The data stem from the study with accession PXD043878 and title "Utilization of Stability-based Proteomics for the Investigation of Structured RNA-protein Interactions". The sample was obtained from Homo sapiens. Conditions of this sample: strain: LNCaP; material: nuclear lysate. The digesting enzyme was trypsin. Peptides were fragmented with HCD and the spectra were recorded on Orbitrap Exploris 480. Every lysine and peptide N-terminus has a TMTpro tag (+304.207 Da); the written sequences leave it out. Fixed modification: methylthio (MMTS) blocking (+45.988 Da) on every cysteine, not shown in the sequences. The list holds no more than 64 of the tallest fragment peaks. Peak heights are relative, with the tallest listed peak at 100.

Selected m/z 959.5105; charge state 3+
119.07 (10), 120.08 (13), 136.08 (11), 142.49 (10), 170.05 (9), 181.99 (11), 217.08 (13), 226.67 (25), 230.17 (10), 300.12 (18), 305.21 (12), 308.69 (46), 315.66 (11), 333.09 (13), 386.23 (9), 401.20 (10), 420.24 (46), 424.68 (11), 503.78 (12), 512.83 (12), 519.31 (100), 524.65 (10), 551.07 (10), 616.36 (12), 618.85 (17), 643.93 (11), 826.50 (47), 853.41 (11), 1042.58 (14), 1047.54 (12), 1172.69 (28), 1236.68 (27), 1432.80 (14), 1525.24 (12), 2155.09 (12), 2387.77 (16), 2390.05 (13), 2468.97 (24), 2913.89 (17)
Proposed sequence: DVPPLSETEATPVPIKDM[Oxidation]EIA
Probability: 90%
Chemical formula: C115[13C]14H212N24[15N]4O42S
Calculated mass: 2875.5386 Da
Explained intensity: 44%
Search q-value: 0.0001
Protein's organism: Homo sapiens
Measured neutral mass: 2875.510 Da
Residues whose order the peaks leave open: P4-L5, S6-E7, T8-T11, P12-V13, P14-A21
Assignments: 305.21 -> tag ion, 420.24 -> b1, 519.31 -> b2, 616.36 -> b3, 618.85 -> y8^2, 826.50 -> b5, 1042.58 -> b7, 1172.69 -> y8-64, 1236.68 -> y8, 1432.80 -> y10